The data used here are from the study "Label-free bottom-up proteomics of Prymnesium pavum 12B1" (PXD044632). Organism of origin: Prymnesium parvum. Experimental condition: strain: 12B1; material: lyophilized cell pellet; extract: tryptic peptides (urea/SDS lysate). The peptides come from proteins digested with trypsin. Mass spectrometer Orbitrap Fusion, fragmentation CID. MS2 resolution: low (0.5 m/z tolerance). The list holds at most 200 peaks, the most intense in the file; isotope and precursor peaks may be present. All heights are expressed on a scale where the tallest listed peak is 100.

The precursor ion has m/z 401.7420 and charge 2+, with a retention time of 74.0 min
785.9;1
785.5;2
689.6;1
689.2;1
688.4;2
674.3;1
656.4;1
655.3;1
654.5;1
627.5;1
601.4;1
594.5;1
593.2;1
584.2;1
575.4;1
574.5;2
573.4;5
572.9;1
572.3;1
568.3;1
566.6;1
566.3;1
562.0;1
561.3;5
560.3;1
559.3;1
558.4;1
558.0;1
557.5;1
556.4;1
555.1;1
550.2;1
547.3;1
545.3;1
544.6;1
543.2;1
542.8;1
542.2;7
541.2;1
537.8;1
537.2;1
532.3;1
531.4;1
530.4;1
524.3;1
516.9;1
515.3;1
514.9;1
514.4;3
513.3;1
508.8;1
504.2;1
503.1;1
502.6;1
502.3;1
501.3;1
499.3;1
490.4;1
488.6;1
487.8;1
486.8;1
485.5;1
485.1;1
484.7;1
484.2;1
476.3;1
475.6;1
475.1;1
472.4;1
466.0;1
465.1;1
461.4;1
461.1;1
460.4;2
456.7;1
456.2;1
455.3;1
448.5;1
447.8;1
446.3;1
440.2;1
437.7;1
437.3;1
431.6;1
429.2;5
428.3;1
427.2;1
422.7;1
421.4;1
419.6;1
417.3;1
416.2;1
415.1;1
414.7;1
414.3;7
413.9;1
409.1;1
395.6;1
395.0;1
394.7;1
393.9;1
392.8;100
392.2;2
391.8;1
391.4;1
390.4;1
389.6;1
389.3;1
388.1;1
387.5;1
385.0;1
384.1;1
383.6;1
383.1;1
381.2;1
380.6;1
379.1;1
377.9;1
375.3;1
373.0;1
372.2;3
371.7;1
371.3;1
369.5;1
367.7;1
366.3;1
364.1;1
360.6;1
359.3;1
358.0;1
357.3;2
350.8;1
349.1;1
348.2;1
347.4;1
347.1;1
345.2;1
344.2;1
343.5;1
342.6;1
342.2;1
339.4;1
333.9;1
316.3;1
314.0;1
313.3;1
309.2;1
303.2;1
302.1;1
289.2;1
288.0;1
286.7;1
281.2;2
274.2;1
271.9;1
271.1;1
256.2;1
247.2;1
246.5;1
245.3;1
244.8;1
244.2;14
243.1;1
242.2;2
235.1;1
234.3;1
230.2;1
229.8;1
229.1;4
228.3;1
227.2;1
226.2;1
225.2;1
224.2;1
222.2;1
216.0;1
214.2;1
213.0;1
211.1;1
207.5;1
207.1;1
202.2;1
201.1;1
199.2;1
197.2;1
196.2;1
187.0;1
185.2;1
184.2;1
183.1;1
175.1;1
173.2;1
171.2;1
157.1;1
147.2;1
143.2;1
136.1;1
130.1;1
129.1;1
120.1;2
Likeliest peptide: QLFGLPK
Match confidence: 99%
Chemical formula: C39H63N9O9
Mass error: -6.8 ppm
Bonds covered: 4 of 6
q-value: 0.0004
Taxon: Prymnesium parvum
Fragment assignments:
- 244.2: y2+
- 281.2: y5++
- 357.3: y3+
- 372.2: b3-NH3+
- 373.0: b3-NH3+ isotope
- 392.8: precursor-H2O++
- 414.3: y4+
- 429.2: b4-NH3+
- 542.2: b5-NH3+
- 561.3: y5+